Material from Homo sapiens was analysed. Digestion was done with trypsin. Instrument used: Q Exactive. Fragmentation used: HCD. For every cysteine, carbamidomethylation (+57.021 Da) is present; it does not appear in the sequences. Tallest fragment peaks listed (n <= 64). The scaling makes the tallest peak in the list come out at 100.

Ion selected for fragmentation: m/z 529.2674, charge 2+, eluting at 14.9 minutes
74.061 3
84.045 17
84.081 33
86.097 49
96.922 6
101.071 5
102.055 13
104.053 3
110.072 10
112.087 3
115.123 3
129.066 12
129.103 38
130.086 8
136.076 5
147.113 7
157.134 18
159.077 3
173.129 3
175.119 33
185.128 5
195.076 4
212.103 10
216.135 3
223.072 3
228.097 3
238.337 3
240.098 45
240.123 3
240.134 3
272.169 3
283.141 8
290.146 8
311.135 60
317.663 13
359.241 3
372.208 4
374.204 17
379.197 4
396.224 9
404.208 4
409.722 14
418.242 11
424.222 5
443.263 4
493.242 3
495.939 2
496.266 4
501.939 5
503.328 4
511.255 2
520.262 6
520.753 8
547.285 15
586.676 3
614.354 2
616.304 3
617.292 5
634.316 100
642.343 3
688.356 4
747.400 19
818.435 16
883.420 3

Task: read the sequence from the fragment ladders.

Precursor m/z 529.2674, charge 2+, neutral mass 1056.520 Da.

y series, C-terminal end first, starting from the mass of water plus a proton (19.018):
y1 175.119: +156.101 = R
y2 290.146: +115.027 = D
y3 418.242: +128.096 = K
y4 547.285: +129.043 = E
y5 634.316: +87.031 = S
y6 747.400: +113.084 = L/I
y7 818.435: +71.035 = A
Beyond the last y ion, up to the whole peptide (MH+): 239.09 = a gap (residues unknown)

b ladder (N-terminus first), start = proton (1.007):
b? 240.098: +239.091 = a gap (residues unknown)
b? 311.135: +71.037 = A
b? 424.222: +113.087 = L/I
b? 511.255: +87.033 = S
b? 883.420: +372.165 = a mass that would fit W + W
Mass difference, last b ion to MH+ minus H2O: 156.10 = R

From these steps alone: [239.091]ALSEKDR. Any L could be I.

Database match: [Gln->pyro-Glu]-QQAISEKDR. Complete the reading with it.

Gap 239.091 -> [Gln->pyro-Glu]-QQ (239.091)
Its calculated mass is 1056.520 Da, and the precursor gives 1056.520.

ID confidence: 99%
Fragment matches:
a1: 84.045
imm K-NH3: 84.081
imm L/I: 86.097
imm Q: 101.071
imm E: 102.055
imm R-NH3: 112.087
int(AI-CO): 157.134
y1: 175.119
int(AI): 185.128
a2: 212.103
b2-NH3: 223.072
b2: 240.098
a3: 283.141
y2: 290.146
b3: 311.135
y5++: 317.663
y6++: 374.204
a4: 396.224
y7++: 409.722
y3: 418.242
b4: 424.222
b5-H2O: 493.242
b5: 511.255
precursor-H2O++: 520.262
precursor-NH3++: 520.753
y4: 547.285
y5-H2O: 616.304
y5-NH3: 617.292
y5: 634.316
y6: 747.400
y7: 818.435
b8: 883.420